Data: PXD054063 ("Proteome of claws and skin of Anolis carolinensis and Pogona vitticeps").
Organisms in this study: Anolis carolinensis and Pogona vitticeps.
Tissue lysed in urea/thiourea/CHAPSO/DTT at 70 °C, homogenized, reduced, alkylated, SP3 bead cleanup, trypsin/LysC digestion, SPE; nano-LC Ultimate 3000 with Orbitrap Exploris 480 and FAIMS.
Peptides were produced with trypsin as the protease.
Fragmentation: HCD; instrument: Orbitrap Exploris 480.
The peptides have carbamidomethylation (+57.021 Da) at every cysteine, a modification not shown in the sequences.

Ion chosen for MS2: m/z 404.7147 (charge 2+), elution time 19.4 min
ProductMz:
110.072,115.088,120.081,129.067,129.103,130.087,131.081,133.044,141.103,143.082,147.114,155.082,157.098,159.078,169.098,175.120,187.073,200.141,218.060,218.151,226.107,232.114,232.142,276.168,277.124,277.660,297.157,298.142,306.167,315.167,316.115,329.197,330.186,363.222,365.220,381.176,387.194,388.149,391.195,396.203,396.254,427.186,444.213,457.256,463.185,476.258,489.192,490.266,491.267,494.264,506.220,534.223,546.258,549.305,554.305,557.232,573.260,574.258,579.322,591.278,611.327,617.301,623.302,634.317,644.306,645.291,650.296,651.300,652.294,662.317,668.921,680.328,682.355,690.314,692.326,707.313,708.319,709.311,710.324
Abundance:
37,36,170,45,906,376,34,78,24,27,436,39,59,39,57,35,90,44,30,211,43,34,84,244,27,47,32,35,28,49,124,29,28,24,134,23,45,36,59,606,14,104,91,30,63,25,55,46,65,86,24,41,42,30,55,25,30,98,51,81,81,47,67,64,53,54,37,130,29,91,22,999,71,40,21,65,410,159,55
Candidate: KGEEFAK
How sure: 99%
Monoisotopic mass: 807.4127 Da; Precursor error: +2.7 ppm; Bonds covered: 6 of 6; Protein's organism: Pogona vitticeps; Residues the ladder does not order: none
Ions assigned:
  147.114 y1
  218.151 y2
  365.220 y3
  494.264 y4
  623.302 y5
  680.328 y6
  315.167 b3
  444.213 b4
  591.278 b5
  662.317 b6
  129.103 y1-18
  130.087 y1-17
  200.141 y2-18
  476.258 y4-18
  169.098 b2-17
  297.157 b3-18
  298.142 b3-17
  427.186 b4-17
  573.260 b5-18
  574.258 b5-17
  644.306 b6-18
  645.291 b6-17
  396.203 prec-17(2+)
  159.078 int(GE-28)
  187.073 int(GE)
  316.115 int(GEE)
  463.185 int(GEEF)
  120.081 imm. F